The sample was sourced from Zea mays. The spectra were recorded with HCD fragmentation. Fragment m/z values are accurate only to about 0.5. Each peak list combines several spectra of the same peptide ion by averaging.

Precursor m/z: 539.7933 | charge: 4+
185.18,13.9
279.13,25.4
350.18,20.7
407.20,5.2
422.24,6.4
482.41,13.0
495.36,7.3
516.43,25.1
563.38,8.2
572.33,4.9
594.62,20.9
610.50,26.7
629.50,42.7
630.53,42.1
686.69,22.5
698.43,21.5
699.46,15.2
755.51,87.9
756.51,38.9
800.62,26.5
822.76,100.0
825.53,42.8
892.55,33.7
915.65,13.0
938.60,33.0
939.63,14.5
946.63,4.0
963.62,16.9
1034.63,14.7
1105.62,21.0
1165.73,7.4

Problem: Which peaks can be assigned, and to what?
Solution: 822.76 [y17(2+)], 755.51 [y7], 825.53 [b8], 756.51 [y7 13C], 892.55 [y8], 938.60 [b9], 516.43 [y16(3+)], 686.69 [y20(3+)], 698.43 [y6], 1105.62 [y11], 594.62 [y18(3+)], 963.62 [y9], 1034.63 [y10], 939.63 [b9 13C], 482.41 [y9(2+)], 1165.73 [a12], 495.36 [b4-H2O], 407.20 [y12(3+)], 946.63 [y9-NH3]

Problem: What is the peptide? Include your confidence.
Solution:
1. VYLHPSGALLAAAHGAFPAHR (confidence 99%)

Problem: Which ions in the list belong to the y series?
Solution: y6, y7, y8, y9, y10, y11, y12, y16, y17, y18 and y20.

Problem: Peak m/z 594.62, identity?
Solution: At m/z 594.62 the ion is y18(3+), which denotes the last 18 residues (HPSGALLAAAHGAFPAHR), charge 3+.

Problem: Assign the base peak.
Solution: m/z 822.76 is due to y17(2+), that is, the last 17 residues (PSGALLAAAHGAFPAHR), charge 2+.

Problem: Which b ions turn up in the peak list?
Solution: b8 and b9.